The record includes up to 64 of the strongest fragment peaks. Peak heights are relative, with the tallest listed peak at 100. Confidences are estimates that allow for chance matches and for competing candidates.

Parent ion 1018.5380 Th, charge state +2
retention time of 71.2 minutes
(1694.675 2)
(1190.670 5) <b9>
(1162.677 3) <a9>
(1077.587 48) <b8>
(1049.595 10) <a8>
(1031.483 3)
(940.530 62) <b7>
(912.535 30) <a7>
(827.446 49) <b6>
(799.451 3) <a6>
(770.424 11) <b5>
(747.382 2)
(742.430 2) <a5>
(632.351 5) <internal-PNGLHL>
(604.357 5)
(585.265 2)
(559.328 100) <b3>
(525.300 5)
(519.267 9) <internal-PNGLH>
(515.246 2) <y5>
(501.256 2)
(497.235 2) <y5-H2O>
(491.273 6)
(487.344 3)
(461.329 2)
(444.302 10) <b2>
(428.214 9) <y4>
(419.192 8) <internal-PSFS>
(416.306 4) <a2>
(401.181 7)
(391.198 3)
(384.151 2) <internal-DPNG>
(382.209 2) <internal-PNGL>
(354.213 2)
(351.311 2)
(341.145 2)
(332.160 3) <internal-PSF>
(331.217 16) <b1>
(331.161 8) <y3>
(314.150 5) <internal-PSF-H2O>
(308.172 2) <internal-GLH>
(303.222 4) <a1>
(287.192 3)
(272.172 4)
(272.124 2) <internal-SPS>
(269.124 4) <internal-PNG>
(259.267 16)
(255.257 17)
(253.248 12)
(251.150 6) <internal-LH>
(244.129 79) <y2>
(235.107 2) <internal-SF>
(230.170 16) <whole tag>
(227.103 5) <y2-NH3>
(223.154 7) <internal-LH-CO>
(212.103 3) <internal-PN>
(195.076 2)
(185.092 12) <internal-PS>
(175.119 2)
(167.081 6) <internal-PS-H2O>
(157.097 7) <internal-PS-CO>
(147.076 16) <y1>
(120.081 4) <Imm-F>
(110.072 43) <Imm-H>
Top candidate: (tmt)-TIDPNGLHLPSFSPSPQ
Reliability: 99%
Alternatives: none
Modifications: a TMT 6/10/11-plex tag on the N-terminus; Chemical formula: C89[13C]4H143N22[15N]O28; Cleavages seen: 13 of 16; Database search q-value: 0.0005; Neutral mass: 2035.061 Da; Residues the ladder does not order: P4-N5, P10-F12

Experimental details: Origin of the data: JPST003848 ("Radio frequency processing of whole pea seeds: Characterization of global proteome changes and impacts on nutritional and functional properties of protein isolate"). Species: Lathyrus oleraceus subsp. oleraceus. Sample conditions: material: seed protein isolate. Digestion of the proteins employed trypsin. Instrument used: Q Exactive.